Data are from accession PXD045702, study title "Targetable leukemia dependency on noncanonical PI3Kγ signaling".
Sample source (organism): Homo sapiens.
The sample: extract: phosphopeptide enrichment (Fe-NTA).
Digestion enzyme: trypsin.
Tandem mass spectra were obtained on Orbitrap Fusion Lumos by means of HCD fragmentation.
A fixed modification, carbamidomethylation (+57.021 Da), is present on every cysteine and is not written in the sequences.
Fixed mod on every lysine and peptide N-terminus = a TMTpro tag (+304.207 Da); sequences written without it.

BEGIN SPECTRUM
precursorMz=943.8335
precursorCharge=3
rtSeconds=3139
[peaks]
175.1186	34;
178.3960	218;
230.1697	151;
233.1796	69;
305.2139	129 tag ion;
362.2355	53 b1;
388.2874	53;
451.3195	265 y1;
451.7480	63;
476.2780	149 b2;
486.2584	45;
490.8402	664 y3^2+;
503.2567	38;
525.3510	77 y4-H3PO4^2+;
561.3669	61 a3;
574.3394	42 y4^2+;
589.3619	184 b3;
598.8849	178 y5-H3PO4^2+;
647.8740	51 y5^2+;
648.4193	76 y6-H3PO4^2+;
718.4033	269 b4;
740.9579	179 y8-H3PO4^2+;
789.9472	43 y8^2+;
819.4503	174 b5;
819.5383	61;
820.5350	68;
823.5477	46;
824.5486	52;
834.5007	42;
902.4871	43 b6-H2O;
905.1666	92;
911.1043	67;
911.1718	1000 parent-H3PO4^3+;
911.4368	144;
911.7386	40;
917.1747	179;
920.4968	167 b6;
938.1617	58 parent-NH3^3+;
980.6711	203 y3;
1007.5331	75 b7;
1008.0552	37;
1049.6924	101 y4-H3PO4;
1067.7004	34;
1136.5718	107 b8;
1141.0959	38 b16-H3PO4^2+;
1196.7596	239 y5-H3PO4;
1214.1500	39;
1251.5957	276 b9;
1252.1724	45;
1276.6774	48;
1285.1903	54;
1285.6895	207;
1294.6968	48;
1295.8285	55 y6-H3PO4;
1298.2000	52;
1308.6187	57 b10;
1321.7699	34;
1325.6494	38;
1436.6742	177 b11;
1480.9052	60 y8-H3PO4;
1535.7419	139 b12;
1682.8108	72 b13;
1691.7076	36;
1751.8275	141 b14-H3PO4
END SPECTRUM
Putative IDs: {"GNIETTSEDGQVFS(+79.97)PKK": "99%"}
Molecular formula: C102[13C]21H201N24[15N]6O42P | Calculated mass: 2828.4779 Da | Bond coverage: 15 of 16 | Organism: Homo sapiens | Order not fixed by the main ion series: P15-K16